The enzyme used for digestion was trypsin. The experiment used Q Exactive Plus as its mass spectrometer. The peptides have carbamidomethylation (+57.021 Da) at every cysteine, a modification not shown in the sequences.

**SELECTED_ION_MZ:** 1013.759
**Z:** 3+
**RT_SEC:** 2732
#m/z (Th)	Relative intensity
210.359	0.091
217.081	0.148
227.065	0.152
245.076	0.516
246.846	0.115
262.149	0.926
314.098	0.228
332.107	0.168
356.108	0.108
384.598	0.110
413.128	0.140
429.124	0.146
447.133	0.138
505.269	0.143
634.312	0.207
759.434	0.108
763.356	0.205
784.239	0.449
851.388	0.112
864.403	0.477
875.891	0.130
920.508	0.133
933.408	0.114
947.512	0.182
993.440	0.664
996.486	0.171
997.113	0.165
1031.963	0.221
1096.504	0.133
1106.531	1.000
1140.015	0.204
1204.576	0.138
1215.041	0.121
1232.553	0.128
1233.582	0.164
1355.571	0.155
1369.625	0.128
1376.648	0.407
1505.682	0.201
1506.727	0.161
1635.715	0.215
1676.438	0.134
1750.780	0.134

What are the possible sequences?
DSEDEGQSEAEIDEEGNVIETEEKDSR
How sure: secure
Close rivals: none found

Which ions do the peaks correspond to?
SE internal 217.08, ED-18 internal 227.07, ED internal 245.08, y2 262.15, b3-18 314.10, b3 332.11, b4-18 429.12, b4 447.13, y4 505.27, y5 634.31, y6 763.36, y7 864.40, y8 993.44, y18(2+) 1031.96, y19(2+) 1096.50, y9 1106.53, y20(2+) 1140.02, y22(2+) 1232.55, y12 1376.65, y13 1505.68

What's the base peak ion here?
m/z 1106.531 is identified as y9, representing the last 9 residues (IETEEKDSR), charge 1+.

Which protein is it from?
Heat shock protein 90 (PTTT1_LOCUS36965, A0A8J9SS28), residues 425 to 451.

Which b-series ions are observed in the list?
b3 and b4.

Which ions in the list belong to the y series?
y2, y4, y5, y6, y7, y8, y9, y12, y13, y18, y19, y20 and y22.